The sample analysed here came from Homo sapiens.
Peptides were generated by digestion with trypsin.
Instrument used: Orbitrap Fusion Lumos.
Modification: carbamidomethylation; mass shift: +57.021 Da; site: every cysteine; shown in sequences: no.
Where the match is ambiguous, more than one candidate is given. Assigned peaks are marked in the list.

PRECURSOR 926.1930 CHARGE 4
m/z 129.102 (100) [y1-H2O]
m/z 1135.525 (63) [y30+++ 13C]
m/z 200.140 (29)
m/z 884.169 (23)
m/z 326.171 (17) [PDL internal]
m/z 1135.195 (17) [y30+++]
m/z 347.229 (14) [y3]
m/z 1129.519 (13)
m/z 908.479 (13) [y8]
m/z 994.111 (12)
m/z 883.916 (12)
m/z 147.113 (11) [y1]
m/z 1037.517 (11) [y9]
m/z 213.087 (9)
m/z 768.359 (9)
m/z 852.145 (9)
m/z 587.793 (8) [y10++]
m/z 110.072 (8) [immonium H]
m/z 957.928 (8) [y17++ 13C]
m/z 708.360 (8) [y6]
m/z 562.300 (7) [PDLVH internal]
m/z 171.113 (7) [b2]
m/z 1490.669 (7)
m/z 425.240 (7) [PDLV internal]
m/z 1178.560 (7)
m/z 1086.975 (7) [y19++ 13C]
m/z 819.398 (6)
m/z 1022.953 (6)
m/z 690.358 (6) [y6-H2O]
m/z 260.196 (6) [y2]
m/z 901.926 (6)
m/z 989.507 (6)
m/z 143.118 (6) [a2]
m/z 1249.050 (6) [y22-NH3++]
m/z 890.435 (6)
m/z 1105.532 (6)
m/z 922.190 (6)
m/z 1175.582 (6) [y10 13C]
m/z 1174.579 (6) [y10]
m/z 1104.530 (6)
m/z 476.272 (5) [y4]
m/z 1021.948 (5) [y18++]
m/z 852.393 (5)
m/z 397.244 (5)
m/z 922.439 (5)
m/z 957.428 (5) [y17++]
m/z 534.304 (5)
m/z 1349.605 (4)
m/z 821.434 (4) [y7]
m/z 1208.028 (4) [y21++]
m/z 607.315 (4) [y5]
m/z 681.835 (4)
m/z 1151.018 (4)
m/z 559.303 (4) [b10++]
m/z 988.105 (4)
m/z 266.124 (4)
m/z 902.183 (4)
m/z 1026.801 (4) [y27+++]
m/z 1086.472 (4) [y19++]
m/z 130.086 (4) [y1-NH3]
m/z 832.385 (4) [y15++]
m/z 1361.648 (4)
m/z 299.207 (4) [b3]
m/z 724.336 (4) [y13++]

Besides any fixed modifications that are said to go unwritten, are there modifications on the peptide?
No reportable modification.

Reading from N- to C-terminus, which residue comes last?
Lysine, written K.

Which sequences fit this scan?
VAKPDLVHQEAVDKEESYESSGEHESLTMESLK, 99%

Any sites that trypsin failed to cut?
It contains 1, located after K14.